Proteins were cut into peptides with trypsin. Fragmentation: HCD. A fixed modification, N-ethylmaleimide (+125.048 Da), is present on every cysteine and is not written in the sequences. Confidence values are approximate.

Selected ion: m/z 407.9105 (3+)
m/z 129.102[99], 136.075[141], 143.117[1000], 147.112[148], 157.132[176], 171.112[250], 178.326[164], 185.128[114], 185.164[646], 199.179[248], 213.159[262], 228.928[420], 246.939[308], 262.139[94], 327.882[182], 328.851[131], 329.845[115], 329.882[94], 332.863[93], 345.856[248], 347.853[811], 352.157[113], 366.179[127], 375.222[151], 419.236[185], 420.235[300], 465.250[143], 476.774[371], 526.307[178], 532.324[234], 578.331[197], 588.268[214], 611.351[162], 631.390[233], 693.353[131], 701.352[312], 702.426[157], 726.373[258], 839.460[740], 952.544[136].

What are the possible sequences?
AVVILDHVLDK (99%)

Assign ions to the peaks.
y1-H2O+ = 129.10, a2+ = 143.12, y1+ = 147.11, b2+ = 171.11, y2+ = 262.14, y3+ = 375.22, y7++ = 420.24, y8++ = 476.77, y9++ = 526.31, y5+ = 611.35, y6+ = 726.37, y7+ = 839.46, y8+ = 952.54